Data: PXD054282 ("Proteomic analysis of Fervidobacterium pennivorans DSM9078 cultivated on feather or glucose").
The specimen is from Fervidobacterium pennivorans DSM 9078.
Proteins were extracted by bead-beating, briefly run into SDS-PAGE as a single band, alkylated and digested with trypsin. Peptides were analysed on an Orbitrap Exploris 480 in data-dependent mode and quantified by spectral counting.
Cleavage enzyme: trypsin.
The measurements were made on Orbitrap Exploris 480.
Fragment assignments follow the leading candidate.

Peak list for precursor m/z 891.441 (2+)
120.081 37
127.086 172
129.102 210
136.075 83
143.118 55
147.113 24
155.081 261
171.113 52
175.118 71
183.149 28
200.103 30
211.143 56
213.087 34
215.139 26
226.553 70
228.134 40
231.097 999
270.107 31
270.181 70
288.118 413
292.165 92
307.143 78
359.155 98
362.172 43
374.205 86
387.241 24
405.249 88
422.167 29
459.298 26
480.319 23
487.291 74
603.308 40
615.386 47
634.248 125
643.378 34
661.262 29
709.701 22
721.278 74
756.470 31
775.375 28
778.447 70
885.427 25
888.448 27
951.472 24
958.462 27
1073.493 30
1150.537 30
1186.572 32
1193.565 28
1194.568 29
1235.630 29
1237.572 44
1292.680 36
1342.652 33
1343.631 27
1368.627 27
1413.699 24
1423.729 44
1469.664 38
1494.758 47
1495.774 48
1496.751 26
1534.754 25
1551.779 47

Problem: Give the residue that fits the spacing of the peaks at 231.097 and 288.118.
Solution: The peaks are 57.021 apart, matching glycine (G) with residue mass 57.021.

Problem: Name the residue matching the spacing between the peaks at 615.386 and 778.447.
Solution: The match is tyrosine (Y): gap 163.061, residue mass 163.063.

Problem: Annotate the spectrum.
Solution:
ion	m/z
y2	231.097
y3	288.118
y4	359.155
y7	661.262
b2	292.165
b3	405.249
b5	615.386
b6	778.447
b11	1292.680
b12	1423.729
b13	1494.758
b14	1551.779
y2-H2O	213.087
y3-H2O	270.107
b3-H2O	387.241
b14-NH3	1534.754
int GP-CO	127.086
int GP	155.081
int LP-CO	183.149
int LP	211.143
int IT	215.139
int PLY	374.205
int LPLY	487.291
imm(Y)	136.075
b13 M+1	1495.774

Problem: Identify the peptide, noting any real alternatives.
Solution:
  YKLPLYITENGMAGPD, probability 99%

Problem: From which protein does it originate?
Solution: Beta-glucosidase (Ferpe_0040, H9U9K9), residues 341 to 356.

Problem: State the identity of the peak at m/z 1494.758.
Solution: The ion at m/z 1494.758 is b13, corresponding to the first 13 residues (YKLPLYITENGMA), charge 1+.